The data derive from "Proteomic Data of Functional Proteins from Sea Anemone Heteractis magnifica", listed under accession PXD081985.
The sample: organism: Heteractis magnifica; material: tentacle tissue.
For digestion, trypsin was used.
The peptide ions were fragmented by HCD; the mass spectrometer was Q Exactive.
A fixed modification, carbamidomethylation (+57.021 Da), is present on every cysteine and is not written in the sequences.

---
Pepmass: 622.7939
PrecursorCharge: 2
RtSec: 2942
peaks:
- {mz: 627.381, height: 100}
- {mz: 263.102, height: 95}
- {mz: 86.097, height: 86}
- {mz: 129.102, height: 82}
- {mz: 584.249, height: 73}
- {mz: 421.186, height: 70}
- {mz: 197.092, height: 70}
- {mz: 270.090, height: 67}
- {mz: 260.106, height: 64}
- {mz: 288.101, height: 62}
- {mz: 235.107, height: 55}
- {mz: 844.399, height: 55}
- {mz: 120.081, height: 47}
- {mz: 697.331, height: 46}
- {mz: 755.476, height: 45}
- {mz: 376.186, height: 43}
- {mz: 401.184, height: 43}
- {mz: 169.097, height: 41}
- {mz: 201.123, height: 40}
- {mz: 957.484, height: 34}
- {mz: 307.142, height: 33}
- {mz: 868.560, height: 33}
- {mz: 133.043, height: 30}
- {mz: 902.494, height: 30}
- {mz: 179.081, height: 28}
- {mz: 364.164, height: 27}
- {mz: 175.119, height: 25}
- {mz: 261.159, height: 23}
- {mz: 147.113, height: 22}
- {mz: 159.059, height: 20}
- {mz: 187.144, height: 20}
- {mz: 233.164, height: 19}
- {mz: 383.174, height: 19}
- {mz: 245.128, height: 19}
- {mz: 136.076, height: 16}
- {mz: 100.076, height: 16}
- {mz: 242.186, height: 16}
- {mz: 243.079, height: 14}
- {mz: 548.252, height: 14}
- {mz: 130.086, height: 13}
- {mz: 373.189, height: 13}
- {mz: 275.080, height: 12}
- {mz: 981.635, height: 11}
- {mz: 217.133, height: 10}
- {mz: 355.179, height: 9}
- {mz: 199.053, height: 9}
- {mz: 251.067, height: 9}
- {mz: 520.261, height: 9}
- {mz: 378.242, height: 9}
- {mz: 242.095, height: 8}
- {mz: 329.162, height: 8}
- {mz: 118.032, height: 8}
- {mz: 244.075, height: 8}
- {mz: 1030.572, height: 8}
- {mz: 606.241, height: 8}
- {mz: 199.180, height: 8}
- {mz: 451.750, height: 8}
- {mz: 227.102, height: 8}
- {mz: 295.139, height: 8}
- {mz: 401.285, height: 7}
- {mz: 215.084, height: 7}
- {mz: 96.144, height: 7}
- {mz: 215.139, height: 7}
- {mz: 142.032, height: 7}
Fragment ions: [(147.113, "y1 +K"), (307.142, "y2 +C"), (364.164, "y3 +G"), (421.186, "y4 +G"), (584.249, "y5 +Y"), (697.331, "y6 +L"), (844.399, "y7 +F"), (957.484, "y8 +L"), (288.101, "b2 +(+26)-CT"), (401.184, "b3 +L"), (548.252, "b4 +F"), (129.102, "y1-H2O"), (130.086, "y1-NH3"), (270.090, "b2-H2O"), (383.174, "b3-H2O"), (159.059, "a1"), (260.106, "a2"), (373.189, "a3"), (520.261, "a4"), (187.144, "int. TL-CO"), (215.139, "int. TL"), (233.164, "int. LF-CO"), (261.159, "int. LF"), (275.080, "int. GGC"), (86.097, "L/I immonium"), (120.081, "F immonium"), (133.043, "C(cam) immonium"), (136.076, "Y immonium")]
Putative peptide: (+26)-CTLFLYGGCK
P(correct): 0.90
PTMs: an acetaldehyde adduct on the N-terminus; Calculated monoisotopic mass: 1243.5730 Da; Precursor mass error: +0.2 ppm; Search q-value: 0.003; Precursor neutral mass: 1243.573 Da; Residues the ladder does not order: C1-T2